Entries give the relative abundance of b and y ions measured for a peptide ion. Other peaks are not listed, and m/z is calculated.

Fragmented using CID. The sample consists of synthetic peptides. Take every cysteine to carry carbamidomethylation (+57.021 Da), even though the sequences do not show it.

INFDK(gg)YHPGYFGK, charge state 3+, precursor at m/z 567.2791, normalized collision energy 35
228.134 7 b2
334.674 4 y6++
375.203 2 b3
403.203 1 y7++
484.735 3 y8++
490.230 2 b4
516.749 5 b7++
605.804 8 y9++
663.317 12 y10++
668.340 12 y6
736.852 100 y11++
777.362 1 b12++
793.873 21 y12++
805.399 4 y7

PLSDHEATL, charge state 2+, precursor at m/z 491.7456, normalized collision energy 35
211.144 15 b2
233.150 26 y2
298.176 2 b3
304.187 3 y3
340.156 7 b6++
375.674 34 b7++
413.203 8 b4
426.198 100 b8++
433.229 6 y4
443.219 27 y8++
550.262 11 b5
570.288 5 y5
679.305 13 b6
685.315 3 y6
750.342 47 b7
772.347 53 y7
851.389 22 b8
885.431 7 y8

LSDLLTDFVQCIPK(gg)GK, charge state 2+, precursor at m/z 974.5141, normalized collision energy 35
316.150 4 b3
429.234 5 b4
446.272 5 y3
542.318 4 b5
543.325 100 y4
643.366 3 b6
656.409 11 y5
703.858 2 y11++
758.393 6 b7
760.401 4 y12++
816.440 25 y6
872.951 3 b14++
874.456 5 y14++
901.461 3 b15++
905.461 7 b8
917.972 12 y15++
944.498 30 y7
1004.530 11 b9
1043.567 16 y8
1132.589 6 b10
1190.635 14 y9
1292.619 9 b11
1305.662 16 y10
1405.703 23 b12
1406.710 35 y11
1502.756 2 b13
1519.794 3 y12
1744.894 5 b14

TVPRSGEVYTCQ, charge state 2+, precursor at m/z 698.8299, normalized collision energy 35
307.107 4 y2
408.155 5 y3
454.277 1 b4
571.218 8 y4
598.772 100 y10++
625.795 2 b11++
670.286 2 y5
727.373 4 b7
826.442 14 b8
943.383 1 y8
989.505 11 b9
1090.553 6 b10
1196.536 12 y10
1250.583 4 b11

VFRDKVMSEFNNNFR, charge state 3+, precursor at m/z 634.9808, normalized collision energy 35
247.144 1 b2
322.187 9 y2
323.687 2 b5++
332.662 1 y5++
373.221 14 b6++
403.245 8 b3
406.196 7 y6++
436.230 21 y3
438.742 19 b7++
470.717 2 y7++
482.258 14 b8++
514.233 5 y8++
518.272 13 b4
546.779 16 b9++
550.273 48 y4
579.753 9 y9++
620.313 9 b10++
646.367 25 b5
664.316 86 y5
677.335 12 b11++
693.335 5 y11++
734.356 10 b12++
745.436 33 b6
750.849 4 y12++
791.378 10 b13++
811.385 100 y6
828.899 6 y13++
864.912 8 b14++
876.476 22 b7
902.433 2 y14++
940.427 29 y7
963.508 3 b8
1027.459 51 y8
1092.551 7 b9
1158.500 12 y9
1239.619 2 b10

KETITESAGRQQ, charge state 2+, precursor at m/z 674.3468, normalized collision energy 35
258.145 17 b2
275.135 2 y2
323.667 3 y6++
359.193 6 b3
431.236 6 y3
472.277 11 b4
488.258 33 y4
537.283 7 b10++
545.778 5 y10++
559.295 23 y5
573.324 6 b5
601.312 22 b11++
610.299 10 y11++
646.327 63 y6
702.367 14 b6
775.369 41 y7
789.399 7 b7
860.436 14 b8
876.417 100 y8
917.457 3 b9
989.501 23 y9
1073.559 20 b10
1090.549 53 y10
1201.617 9 b11
1219.591 32 y11

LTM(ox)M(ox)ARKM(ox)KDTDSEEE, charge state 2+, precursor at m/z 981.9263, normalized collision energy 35
709.252 29 y6
736.348 86 b6
779.357 29 b13++
843.878 29 b14++
908.400 100 b15++
952.374 43 y8
1254.600 43 b10

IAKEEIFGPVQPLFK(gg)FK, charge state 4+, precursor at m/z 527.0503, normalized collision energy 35
185.128 2 b2
228.467 1 y4+++
294.181 6 y2
313.223 3 b3
342.700 16 b6++
374.222 1 y8+++
406.573 10 y9+++
416.234 11 b7++
425.580 11 y10+++
442.266 2 b4
444.745 38 b8++
447.266 100 y6++
493.271 25 b9++
511.295 6 y7++
512.298 5 y12+++
536.319 17 y3
542.805 45 b10++
571.309 13 b5
598.326 7 y14+++
604.673 3 b15+++
606.835 62 b11++
609.356 49 y9++
637.866 64 y10++
641.024 16 y15+++
655.361 12 b12++
664.703 23 y16+++
683.388 78 y4
684.393 58 b6
711.401 59 y11++
785.437 2 b14++
796.472 4 y5
831.461 11 b7
832.464 5 y13++
888.483 6 b8
893.524 83 y6
896.985 2 y14++
1084.604 3 b10